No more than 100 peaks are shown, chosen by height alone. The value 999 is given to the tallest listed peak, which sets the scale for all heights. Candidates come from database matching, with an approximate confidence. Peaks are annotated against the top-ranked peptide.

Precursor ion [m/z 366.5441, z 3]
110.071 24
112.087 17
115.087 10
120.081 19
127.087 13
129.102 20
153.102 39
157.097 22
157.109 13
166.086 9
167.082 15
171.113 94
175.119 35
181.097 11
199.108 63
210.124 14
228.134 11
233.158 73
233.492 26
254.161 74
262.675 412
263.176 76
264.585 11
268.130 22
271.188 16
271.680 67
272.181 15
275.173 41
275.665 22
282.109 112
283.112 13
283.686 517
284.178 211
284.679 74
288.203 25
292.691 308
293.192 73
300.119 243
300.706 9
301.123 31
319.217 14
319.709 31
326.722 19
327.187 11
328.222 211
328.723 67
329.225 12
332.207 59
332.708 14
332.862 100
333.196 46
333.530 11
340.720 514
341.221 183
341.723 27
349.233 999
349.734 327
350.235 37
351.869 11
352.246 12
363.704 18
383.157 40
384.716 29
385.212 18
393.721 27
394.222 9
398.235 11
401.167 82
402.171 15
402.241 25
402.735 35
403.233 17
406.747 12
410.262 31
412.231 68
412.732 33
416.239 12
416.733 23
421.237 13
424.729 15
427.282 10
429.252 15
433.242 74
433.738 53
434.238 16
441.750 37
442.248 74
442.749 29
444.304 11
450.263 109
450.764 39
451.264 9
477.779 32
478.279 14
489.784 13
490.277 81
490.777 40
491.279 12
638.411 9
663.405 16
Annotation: 112.087 [immonium R-NH3], 171.113 [a2], 181.097 [b2-H2O], 199.108 [b2], 268.130 [b3-H2O], 282.109 [int. PSD-H2O], 283.112 [int. PSD-H2O 13C], 288.203 [y2], 300.119 [int. PSD], 300.706 [y4^2], 301.123 [int. PSD 13C], 332.862 [y8^3], 333.196 [y8^3 13C], 333.530 [y8^3 13C2], 340.720 [y5-NH3^2], 341.221 [y5-NH3^2 13C], 341.723 [y5-NH3^2 13C2], 349.233 [y5^2], 349.734 [y5^2 13C], 350.235 [y5^2 13C2], 383.157 [b4-H2O], 398.235 [y6-NH3^2], 401.167 [b4], 402.171 [b4 13C], 406.747 [y6^2], 410.262 [int. PRR], 427.282 [y3-NH3], 441.750 [y7-NH3^2], 444.304 [y3], 450.263 [y7^2], 450.764 [y7^2 13C], 451.264 [y7^2 13C2], 489.784 [y8-H2O^2], 490.277 [y8-NH3^2], 490.777 [y8-NH3^2 13C], 491.279 [y8-NH3^2 13C2]
Best match: TPSDPRRRL (prob. 99%)
Modified residues: none
Chemical formula: C45H80N18O14
Calculated mass: 1096.6101 Da
Error: +0.3 ppm
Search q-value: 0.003
From protein: Catenin delta-1 (CTNND1, O60716)
Species: Homo sapiens
Order not shown by the fragments: R8-L9

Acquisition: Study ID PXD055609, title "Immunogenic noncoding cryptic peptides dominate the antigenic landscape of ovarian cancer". Material from Homo sapiens was analysed. The study asks whether HLA class I presents immunogenic cryptic peptides from noncoding genomic regions in ovarian cancer. HLA-I immunopeptidomics combined with RNA sequencing was applied to five metastatic ovarian tumors, and prioritized cryptic peptides were tested for stimulation of autologous CD8+ T cells. The sample: clinical group: metastatic ovarian cancer; extract: HLA class I immunopeptidome. The peptides under study were measured in the absence of a protease digestion step. Measured on Orbitrap Eclipse (HCD).